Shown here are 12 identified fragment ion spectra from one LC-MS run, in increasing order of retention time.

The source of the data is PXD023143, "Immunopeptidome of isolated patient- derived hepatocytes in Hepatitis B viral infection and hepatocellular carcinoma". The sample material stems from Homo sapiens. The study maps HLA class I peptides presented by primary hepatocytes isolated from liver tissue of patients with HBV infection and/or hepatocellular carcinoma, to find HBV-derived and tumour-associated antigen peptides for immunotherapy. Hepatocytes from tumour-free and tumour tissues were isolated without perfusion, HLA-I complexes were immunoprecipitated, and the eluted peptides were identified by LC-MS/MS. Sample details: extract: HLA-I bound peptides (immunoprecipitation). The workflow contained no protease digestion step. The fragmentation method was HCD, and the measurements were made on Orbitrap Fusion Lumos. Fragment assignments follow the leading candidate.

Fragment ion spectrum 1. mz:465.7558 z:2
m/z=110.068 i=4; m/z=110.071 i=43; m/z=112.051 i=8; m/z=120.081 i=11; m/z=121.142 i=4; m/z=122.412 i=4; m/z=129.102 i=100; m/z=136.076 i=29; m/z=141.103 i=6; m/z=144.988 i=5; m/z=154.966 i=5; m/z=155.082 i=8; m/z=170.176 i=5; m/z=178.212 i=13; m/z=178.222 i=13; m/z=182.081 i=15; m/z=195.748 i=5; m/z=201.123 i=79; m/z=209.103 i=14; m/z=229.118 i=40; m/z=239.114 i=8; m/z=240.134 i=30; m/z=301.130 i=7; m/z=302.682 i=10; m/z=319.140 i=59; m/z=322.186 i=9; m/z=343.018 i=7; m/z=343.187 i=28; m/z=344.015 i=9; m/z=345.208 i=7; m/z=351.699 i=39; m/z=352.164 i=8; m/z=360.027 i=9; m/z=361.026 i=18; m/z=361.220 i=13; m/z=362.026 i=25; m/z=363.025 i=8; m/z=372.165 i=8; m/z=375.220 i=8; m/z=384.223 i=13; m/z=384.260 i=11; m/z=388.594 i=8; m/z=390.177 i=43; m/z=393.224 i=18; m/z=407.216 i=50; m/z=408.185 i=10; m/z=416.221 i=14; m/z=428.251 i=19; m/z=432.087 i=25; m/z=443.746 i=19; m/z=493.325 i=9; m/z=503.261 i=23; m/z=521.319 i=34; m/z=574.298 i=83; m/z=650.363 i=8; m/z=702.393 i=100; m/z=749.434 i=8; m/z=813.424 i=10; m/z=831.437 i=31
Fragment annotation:
* 182.081 = y1 +Y
* 319.140 = y2 +H
* 390.177 = y3 +A
* 503.261 = y4 +I
* 574.298 = y5 +A
* 702.393 = y6 +K
* 351.699 = y6²⁺
* 831.437 = y7 +E
* 416.221 = y7²⁺
* 229.118 = b2 +VE
* 428.251 = b4 +KA
* 749.434 = b7 +IAH
* 375.220 = b7²⁺
* 301.130 = y2-H2O
* 372.165 = y3-H2O
* 343.187 = y6-NH3²⁺
* 813.424 = y7-H2O
* 407.216 = y7-H2O²⁺
* 201.123 = a2
* 209.103 = AH internal
* 322.186 = IAH internal
* 384.260 = KAIA internal
* 393.224 = AIAH internal
* 110.071 = imm. H
* 136.076 = imm. Y
First choice: VEKAIAHY (prob. 99%)

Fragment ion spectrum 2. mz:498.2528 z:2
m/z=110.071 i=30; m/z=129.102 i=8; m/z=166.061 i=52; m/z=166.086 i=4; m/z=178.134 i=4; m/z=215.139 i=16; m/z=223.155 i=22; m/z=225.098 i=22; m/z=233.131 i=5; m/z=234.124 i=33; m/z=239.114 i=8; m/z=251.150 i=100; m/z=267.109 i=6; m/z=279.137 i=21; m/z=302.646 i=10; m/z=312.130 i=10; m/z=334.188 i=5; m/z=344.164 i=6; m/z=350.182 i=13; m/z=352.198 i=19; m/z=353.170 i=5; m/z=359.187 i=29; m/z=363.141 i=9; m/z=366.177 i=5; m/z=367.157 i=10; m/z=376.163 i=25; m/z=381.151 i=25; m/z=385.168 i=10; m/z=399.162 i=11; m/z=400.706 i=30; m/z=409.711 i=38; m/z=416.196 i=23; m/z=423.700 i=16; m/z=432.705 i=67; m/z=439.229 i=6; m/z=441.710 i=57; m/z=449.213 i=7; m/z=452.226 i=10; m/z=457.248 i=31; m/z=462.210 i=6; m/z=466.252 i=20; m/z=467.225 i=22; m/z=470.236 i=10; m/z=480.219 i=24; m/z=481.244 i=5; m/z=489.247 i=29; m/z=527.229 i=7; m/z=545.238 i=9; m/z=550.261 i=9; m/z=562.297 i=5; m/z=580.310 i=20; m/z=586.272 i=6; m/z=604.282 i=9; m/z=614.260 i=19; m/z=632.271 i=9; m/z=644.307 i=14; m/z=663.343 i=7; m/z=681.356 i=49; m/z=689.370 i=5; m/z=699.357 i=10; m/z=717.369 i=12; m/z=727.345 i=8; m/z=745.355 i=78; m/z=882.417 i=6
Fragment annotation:
* 279.137 = y2 +M[Oxidation]I
* 416.196 = y3 +H
* 545.238 = y4 +E
* 644.307 = y5 +V
* 745.355 = y6 +T
* 882.417 = y7 +H
* 441.710 = y7²⁺
* 251.150 = b2 +IH
* 352.198 = b3 +T
* 580.310 = b5 +VE
* 717.369 = b6 +H
* 359.187 = b6²⁺
* 432.705 = b7²⁺ +M[Oxidation]
* 215.139 = y2-CH4SO
* 481.244 = y4-CH4SO
* 527.229 = y4-H2O
* 681.356 = y6-CH4SO
* 727.345 = y6-H2O
* 409.711 = y7-CH4SO²⁺
* 334.188 = b3-H2O
* 562.297 = b5-H2O
* 699.357 = b6-H2O
* 350.182 = b6-H2O²⁺
* 423.700 = b7-H2O²⁺
* 223.155 = a2
* 689.370 = a6
* 466.252 = precursor-CH4SO²⁺
* 489.247 = precursor-H2O²⁺
* 239.114 = HT internal
* 267.109 = EH internal
* 366.177 = VEH internal
* 467.225 = HTVE internal
* 110.071 = imm. H
First choice: IHTVEHM[Oxidation]I (prob. 99%)

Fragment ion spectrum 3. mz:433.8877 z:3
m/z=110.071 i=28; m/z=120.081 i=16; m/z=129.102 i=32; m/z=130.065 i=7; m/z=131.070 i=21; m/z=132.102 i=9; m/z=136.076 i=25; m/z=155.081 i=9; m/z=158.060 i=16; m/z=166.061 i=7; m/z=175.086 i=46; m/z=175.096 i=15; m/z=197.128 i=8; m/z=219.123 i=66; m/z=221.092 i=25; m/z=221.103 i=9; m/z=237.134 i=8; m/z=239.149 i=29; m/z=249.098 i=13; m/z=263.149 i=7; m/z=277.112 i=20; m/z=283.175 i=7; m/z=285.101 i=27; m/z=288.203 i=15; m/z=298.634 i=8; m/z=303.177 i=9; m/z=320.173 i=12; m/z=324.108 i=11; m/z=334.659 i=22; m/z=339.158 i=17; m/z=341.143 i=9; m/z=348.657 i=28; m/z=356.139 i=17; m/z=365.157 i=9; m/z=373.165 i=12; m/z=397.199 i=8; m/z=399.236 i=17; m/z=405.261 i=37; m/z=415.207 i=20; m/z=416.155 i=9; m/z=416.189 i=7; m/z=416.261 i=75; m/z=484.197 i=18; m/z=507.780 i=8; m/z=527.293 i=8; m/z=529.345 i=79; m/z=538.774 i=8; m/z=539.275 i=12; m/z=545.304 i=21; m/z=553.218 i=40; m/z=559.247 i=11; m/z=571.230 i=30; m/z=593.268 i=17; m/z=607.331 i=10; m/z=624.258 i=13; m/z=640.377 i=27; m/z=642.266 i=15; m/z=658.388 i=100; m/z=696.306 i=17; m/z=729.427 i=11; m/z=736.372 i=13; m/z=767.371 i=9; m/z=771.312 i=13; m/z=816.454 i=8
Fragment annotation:
* 132.102 = y1 +L
* 288.203 = y2 +R
* 416.261 = y3 +Q
* 529.345 = y4 +L
* 658.388 = y5 +E
* 729.427 = y6 +A
* 816.454 = y7 +S
* 285.101 = b2 +M[Oxidation]H
* 356.139 = b3 +A
* 484.197 = b4 +Q
* 571.230 = b5 +S
* 642.266 = b6 +A
* 771.312 = b7 +E
* 399.236 = y3-NH3
* 640.377 = y5-H2O
* 221.103 = b2-CH4SO
* 553.218 = b5-H2O
* 277.112 = b5-H2O²⁺
* 624.258 = b6-H2O
* 527.293 = ELQR internal
* 110.071 = imm. H
First choice: M[Oxidation]HAQSAELQRL (prob. 99%)

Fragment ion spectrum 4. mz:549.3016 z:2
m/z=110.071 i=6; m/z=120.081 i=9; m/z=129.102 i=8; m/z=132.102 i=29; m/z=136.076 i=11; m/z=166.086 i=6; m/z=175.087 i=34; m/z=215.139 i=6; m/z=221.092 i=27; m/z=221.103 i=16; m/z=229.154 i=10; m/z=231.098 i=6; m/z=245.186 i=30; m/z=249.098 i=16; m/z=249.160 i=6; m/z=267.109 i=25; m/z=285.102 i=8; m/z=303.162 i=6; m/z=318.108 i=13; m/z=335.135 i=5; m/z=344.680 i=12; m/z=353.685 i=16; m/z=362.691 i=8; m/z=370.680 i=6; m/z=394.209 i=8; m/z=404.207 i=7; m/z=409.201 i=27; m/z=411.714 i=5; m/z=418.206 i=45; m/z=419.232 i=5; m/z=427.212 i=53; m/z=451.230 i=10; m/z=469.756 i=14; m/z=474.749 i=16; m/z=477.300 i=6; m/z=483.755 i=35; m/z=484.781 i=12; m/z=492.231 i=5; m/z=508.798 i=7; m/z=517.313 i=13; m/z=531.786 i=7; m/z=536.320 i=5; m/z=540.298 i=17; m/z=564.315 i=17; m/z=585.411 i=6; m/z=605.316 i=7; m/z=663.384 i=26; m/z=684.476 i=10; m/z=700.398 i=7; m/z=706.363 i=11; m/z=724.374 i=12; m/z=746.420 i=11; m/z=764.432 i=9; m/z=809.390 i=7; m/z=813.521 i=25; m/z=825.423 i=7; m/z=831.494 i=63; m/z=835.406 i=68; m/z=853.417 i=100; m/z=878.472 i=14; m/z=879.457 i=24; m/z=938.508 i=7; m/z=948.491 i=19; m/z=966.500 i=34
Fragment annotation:
* 132.102 = y1 +L
* 245.186 = y2 +L
* 831.494 = y7
* 484.781 = y8²⁺ +H
* 267.109 = b2 +EH
* 724.374 = b6
* 362.691 = b6²⁺
* 853.417 = b7 +E
* 427.212 = b7²⁺
* 966.500 = b8 +L
* 483.755 = b8²⁺
* 249.098 = b2-H2O
* 492.231 = b4-H2O
* 605.316 = b5-H2O
* 303.162 = b5-H2O²⁺
* 706.363 = b6-H2O
* 353.685 = b6-H2O²⁺
* 835.406 = b7-H2O
* 418.206 = b7-H2O²⁺
* 948.491 = b8-H2O
* 474.749 = b8-H2O²⁺
* 825.423 = a7
* 938.508 = a8
* 540.298 = precursor-H2O²⁺
* 215.139 = IT internal
* 231.098 = TE internal
* 110.071 = imm. H
First choice: EHSRITELL (prob. 99%)

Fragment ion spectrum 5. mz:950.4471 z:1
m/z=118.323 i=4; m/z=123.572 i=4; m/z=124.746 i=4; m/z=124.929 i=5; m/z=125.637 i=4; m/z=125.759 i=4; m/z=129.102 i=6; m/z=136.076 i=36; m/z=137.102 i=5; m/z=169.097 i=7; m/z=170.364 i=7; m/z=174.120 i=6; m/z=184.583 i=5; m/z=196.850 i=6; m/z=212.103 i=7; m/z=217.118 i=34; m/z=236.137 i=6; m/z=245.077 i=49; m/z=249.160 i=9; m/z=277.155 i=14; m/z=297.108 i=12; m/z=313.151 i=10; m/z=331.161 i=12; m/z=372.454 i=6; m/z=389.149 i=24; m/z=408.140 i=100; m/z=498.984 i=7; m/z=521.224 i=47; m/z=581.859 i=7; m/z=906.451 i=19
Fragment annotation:
* 217.118 = y2 +PT
* 331.161 = y3 +N
* 245.077 = b2 +DE
* 408.140 = b3 +Y
* 521.224 = b4 +L
* 313.151 = y3-H2O
* 212.103 = NP internal
* 249.160 = YL-CO internal
* 277.155 = YL internal
* 136.076 = imm. Y
First choice: DEYLVNPT (prob. 99%)

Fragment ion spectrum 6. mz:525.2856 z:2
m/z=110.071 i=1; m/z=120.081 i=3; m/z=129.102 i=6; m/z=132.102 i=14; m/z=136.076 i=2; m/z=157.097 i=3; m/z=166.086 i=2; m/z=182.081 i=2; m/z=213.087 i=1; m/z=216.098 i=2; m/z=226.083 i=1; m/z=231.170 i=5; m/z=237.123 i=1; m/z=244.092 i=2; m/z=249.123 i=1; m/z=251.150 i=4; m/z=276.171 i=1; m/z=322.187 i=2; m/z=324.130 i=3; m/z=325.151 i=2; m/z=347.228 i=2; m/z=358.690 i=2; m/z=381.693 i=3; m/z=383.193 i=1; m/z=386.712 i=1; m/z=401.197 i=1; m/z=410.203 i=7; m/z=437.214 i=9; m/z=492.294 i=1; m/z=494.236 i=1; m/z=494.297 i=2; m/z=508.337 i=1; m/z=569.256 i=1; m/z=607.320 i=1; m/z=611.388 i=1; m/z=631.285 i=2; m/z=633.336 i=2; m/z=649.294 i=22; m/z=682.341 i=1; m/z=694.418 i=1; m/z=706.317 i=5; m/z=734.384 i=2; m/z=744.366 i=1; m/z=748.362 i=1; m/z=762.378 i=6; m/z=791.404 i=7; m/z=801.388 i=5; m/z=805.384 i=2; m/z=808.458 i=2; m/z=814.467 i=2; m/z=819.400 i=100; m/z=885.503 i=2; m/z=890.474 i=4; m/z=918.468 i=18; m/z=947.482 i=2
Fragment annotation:
* 132.102 = y1 +L
* 231.170 = y2 +V
* 251.150 = b2 +LH
* 322.187 = b3 +A
* 437.214 = b4 +D
* 649.294 = b6 +PD
* 325.151 = b6²⁺
* 762.378 = b7 +L
* 381.693 = b7²⁺
* 819.400 = b8 +G
* 410.203 = b8²⁺
* 918.468 = b9 +V
* 631.285 = b6-H2O
* 744.366 = b7-H2O
* 801.388 = b8-H2O
* 401.197 = b8-H2O²⁺
* 734.384 = a7
* 791.404 = a8
* 890.474 = a9
* 129.102 = GV-CO internal
* 157.097 = GV internal
* 213.087 = DP internal
* 324.130 = HAD internal
* 383.193 = PDLG internal
* 110.071 = imm. H
First choice: LHADPDLGVL (prob. 99%)
Likely interfering peptide: NENSLFKSL, charge 2, m/z 526.27; its peaks: b2 244.092, y3 347.228, y4 494.297, y6 694.418, y7 808.458

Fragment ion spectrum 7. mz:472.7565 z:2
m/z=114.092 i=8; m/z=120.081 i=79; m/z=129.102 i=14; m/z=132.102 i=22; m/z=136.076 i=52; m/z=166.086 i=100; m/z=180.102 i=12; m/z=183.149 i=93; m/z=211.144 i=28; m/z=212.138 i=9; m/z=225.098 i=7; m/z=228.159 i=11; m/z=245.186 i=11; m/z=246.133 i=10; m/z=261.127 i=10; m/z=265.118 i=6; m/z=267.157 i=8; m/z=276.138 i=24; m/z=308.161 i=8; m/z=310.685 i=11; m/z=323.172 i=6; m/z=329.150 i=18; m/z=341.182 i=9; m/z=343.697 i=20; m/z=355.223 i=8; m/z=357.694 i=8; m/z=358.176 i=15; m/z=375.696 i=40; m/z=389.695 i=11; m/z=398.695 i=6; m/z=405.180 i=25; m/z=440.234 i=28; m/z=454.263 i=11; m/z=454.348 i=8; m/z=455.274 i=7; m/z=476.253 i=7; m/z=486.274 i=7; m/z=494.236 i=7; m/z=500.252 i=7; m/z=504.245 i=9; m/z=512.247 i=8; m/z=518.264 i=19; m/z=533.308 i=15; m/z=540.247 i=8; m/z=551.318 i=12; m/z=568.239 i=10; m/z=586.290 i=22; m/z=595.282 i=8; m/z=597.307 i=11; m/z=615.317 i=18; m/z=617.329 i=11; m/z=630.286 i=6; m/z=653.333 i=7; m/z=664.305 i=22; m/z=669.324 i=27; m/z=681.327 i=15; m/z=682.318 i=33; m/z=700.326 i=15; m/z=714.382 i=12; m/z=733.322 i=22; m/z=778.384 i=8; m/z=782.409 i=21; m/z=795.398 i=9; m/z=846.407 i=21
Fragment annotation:
* 132.102 = y1 +L
* 245.186 = y2 +L
* 225.098 = b2 +SH
* 512.247 = b5 +SSL
* 700.326 = b7 +TS
* 114.092 = y1-H2O
* 494.236 = b5-H2O
* 595.282 = b6-H2O
* 682.318 = b7-H2O
* 795.398 = b8-H2O
First choice: SHSSLTSLL (prob. 90%)

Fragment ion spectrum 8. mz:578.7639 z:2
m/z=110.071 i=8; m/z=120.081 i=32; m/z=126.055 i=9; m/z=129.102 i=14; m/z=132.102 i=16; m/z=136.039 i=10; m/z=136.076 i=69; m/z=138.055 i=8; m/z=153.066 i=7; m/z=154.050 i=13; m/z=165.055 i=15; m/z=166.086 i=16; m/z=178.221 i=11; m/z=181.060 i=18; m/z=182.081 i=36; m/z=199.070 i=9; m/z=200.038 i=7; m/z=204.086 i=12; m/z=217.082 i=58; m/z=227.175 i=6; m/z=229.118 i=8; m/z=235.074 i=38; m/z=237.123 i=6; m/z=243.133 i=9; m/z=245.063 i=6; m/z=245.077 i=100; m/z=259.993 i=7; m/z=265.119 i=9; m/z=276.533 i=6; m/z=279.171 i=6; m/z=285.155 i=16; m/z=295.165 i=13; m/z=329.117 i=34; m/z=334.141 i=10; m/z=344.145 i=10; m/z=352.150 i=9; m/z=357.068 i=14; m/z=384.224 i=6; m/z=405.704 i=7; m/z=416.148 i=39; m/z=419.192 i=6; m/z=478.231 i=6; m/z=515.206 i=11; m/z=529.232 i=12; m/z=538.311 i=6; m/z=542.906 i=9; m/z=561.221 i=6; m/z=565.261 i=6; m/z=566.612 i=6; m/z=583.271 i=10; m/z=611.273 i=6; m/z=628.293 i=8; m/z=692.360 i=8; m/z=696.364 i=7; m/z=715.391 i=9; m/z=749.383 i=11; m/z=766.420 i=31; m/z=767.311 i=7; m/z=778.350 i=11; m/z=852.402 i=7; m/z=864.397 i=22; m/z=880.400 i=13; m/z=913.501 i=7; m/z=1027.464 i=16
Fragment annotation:
* 182.081 = y1 +Y
* 329.117 = y2 +M[Oxidation]
* 416.148 = y3 +S
* 529.232 = y4 +I
* 245.077 = b2 +DE
* 344.145 = b3 +V
* 515.206 = b5 +NG
* 628.293 = b6 +L
* 265.119 = y2-CH4SO
* 352.150 = y3-CH4SO
* 749.383 = y7-CH4SO
* 611.273 = b6-NH3
* 217.082 = a2
* 285.155 = NGL internal
* 384.224 = VNGL internal
* 136.076 = imm. Y
First choice: DEVNGLISM[Oxidation]Y (prob. 99%)

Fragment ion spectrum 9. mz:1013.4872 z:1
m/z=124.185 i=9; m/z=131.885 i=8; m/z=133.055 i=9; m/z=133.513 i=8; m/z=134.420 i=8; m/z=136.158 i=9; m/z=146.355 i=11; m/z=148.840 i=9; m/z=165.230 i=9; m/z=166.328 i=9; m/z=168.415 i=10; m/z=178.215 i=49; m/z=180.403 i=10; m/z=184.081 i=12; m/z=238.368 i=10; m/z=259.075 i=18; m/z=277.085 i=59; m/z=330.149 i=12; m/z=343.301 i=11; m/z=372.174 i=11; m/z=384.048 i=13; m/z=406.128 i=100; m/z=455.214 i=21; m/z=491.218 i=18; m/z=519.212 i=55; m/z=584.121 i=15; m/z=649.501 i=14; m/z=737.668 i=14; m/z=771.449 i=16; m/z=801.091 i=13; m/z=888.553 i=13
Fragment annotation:
* 277.085 = b2 +M[Oxidation]E
* 406.128 = b3 +E
* 519.212 = b4 +L
* 455.214 = b4-CH4SO
* 491.218 = a4
* 372.174 = EEL internal
First choice: M[Oxidation]EELISIY (prob. 90%)

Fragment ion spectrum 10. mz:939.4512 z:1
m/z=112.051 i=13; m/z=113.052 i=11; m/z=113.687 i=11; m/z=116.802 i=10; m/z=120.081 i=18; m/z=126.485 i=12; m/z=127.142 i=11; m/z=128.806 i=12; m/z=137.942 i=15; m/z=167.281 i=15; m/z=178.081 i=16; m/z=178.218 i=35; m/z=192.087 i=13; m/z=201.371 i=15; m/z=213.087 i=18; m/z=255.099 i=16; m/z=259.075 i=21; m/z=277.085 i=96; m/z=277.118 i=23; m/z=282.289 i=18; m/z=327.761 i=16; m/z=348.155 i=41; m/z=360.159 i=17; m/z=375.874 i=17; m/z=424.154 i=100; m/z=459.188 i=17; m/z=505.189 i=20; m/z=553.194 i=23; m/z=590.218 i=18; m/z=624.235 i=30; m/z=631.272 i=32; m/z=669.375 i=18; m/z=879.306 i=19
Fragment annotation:
* 277.085 = b2 +M[Oxidation]E
* 424.154 = b3 +F
* 553.194 = b4 +E
* 624.235 = b5 +A
* 213.087 = b2-CH4SO
* 631.272 = b6-CH4SO
* 348.155 = FEA internal
* 120.081 = imm. F
First choice: M[Oxidation]EFEAALL (prob. 99%)

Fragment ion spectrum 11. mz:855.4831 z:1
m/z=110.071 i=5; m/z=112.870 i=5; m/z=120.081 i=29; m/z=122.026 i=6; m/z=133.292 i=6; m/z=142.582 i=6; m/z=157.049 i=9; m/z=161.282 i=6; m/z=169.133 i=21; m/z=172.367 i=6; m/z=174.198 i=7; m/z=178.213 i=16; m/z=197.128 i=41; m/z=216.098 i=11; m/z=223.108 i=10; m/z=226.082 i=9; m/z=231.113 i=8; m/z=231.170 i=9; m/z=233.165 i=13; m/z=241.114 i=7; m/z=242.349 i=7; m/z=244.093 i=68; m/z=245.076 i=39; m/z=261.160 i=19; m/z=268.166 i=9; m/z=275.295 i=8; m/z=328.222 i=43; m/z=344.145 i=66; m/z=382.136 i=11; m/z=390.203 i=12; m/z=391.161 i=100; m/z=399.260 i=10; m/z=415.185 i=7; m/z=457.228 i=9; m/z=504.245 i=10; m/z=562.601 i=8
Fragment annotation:
* 231.170 = y2 +VI
* 328.222 = y3 +P
* 399.260 = y4 +A
* 245.076 = b2 +DE
* 344.145 = b3 +V
* 457.228 = b4 +L
* 268.166 = APV internal
First choice: DEVLAPVI (prob. 99%)

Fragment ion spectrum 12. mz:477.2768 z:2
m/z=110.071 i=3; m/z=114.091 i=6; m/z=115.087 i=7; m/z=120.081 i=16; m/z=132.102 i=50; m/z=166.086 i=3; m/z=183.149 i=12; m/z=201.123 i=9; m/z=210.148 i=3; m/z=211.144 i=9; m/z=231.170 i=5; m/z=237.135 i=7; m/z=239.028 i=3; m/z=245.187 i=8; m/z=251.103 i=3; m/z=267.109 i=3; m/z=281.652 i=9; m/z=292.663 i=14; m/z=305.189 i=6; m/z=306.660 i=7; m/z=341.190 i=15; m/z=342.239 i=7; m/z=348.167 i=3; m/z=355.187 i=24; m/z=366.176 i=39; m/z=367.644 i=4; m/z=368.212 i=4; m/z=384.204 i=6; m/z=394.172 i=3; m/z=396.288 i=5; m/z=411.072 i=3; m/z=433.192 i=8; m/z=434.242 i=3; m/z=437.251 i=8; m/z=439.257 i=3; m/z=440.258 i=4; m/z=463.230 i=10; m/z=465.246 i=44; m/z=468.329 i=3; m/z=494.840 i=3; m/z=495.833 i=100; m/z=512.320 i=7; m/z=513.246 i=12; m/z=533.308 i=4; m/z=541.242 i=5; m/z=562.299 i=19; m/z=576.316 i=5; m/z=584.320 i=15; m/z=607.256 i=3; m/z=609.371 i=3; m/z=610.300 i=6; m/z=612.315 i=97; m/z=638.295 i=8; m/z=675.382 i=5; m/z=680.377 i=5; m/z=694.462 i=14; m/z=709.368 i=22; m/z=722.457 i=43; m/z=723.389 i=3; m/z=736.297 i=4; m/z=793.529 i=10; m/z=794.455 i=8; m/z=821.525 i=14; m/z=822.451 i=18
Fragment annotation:
* 132.102 = y1 +L
* 245.187 = y2 +L
* 342.239 = y3 +P
* 366.176 = b3 +VEH
* 465.246 = b4 +V
* 612.315 = b5 +F
* 306.660 = b5²⁺
* 709.368 = b6 +P
* 355.187 = b6²⁺
* 822.451 = b7 +L
* 114.091 = y1-H2O
* 348.167 = b3-H2O
* 201.123 = a2
* 437.251 = a4
* 584.320 = a5
* 794.455 = a7
* 183.149 = PL-CO internal
* 211.144 = PL internal
* 237.135 = HV internal
* 267.109 = EH internal
* 384.204 = HVF internal
* 513.246 = EHVF internal
* 110.071 = imm. H
* 120.081 = imm. F
First choice: VEHVFPLL (prob. 99%)